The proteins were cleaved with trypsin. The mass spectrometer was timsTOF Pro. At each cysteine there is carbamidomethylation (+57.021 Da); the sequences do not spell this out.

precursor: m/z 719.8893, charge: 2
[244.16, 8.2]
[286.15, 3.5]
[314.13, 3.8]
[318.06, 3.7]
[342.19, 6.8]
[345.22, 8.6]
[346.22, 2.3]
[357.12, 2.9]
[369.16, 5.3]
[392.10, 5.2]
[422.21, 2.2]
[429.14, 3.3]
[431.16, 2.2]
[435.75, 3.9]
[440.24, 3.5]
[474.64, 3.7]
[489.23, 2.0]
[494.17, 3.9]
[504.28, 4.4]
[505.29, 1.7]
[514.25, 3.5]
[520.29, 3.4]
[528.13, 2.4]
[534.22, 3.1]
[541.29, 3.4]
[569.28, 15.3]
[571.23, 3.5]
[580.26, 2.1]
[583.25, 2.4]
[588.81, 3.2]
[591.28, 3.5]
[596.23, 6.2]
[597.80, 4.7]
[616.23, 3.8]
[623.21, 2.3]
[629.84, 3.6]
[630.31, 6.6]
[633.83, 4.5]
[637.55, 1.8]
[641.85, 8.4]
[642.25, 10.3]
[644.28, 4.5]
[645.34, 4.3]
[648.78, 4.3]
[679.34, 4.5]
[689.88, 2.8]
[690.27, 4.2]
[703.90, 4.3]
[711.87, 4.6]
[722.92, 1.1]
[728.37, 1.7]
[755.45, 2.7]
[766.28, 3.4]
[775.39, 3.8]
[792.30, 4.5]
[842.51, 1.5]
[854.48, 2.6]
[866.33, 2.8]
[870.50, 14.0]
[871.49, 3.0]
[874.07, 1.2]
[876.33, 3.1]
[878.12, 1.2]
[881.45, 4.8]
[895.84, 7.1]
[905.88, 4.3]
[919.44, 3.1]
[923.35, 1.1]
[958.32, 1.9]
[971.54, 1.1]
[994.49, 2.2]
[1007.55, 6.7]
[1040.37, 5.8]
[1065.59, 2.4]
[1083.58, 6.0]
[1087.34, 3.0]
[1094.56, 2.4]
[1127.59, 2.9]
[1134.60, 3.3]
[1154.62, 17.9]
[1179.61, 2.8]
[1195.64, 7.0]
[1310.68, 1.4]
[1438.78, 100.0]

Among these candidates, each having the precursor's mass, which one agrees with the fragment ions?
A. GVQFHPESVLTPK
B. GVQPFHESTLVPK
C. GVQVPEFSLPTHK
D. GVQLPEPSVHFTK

A (GVQFHPESVLTPK).

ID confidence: 0.99
Peak annotations:
1154.62: y10
569.28: b5
870.50: y8
641.85: y11(2+)
244.16: y2
1007.55: y9
504.28: y9(2+)
435.75: y8(2+)
1094.56: b10